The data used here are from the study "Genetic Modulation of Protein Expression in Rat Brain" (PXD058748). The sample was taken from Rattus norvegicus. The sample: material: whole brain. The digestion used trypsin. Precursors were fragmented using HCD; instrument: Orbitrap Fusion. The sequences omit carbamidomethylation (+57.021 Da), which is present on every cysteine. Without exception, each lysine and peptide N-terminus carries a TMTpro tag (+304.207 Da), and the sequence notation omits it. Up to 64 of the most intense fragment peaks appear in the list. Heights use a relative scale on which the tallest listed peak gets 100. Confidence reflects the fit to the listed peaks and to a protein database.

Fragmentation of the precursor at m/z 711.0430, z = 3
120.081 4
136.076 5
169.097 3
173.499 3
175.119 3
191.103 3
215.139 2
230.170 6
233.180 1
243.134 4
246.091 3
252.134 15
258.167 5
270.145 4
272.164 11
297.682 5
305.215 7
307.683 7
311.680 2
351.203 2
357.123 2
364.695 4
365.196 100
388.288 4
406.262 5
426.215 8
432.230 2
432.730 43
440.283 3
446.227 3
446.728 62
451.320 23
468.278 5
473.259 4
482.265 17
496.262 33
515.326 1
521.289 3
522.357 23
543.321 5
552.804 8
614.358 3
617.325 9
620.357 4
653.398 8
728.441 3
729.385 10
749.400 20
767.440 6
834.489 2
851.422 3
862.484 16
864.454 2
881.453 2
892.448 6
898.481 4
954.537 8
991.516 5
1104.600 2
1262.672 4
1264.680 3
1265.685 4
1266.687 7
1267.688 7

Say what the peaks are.
451.320 = y1; 522.357 = y2; 653.398 = y3; 767.440 = y4; 898.481 = y5; 406.262 = b1; 543.321 = b2; 272.164 = b2(2+); 614.358 = b3; 307.683 = b3(2+); 729.385 = b4; 365.196 = b4(2+); 892.448 = b5; 446.728 = b5(2+); 991.516 = b6; 496.262 = b6(2+); 1104.600 = b7; 552.804 = b7(2+); 617.325 = b8(2+); 881.453 = y5-NH3; 515.326 = a2; 864.454 = a5; 215.139 = LE-CO internal; 243.134 = LE internal; 246.091 = MN internal; 136.076 = imm Y; 305.215 = intact tag

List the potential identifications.
THADYVLEMNMAK (almost certain)

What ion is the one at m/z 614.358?
m/z 614.358 is identified as b3, representing the first 3 residues (THA), charge 1+.